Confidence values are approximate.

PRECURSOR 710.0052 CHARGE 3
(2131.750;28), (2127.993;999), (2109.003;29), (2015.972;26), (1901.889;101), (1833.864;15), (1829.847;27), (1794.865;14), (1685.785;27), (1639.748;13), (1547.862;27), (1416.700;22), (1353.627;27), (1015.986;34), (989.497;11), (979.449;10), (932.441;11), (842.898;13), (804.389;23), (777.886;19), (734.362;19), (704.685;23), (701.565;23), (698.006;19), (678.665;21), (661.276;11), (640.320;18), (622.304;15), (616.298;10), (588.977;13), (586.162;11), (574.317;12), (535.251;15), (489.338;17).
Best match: PEAFESSTPLHQAEDSQVR, 99%
Modifications: none
Chemical formula: C90H138N26O34
Error: +3.2 ppm
Matched intensity: 74%
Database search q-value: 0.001
From protein: Alpha-2-macroglobulin-like protein 1 (A2ML1, A8K2U0)
Taxon: Homo sapiens
Observed mass: 2126.994 Da
Peptide ends: one end was not made by the enzyme
Order not fixed by the main ion series: A3-E5, S7-T8, P9-L10, A13-D15, S16-R19
Fragment matches: 2127.993 -> precursor | 1901.889 -> y(17) | 1015.986 -> y(18) 2+ | 804.389 -> y(7) | 777.886 -> y(14) 2+ | 734.362 -> y(13) 2+ | 640.320 -> y(11) 2+ | 535.251 -> y(9) 2+ | 1639.748 -> b(15) | 932.441 -> y(8) | 661.276 -> b(6)

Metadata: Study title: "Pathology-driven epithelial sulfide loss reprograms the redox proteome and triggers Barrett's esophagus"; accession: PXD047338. The origin of the sample is Homo sapiens. Conditions of this sample: material: esophageal biopsy. For digestion, trypsin was used. The instrument in this experiment was timsTOF Pro 2.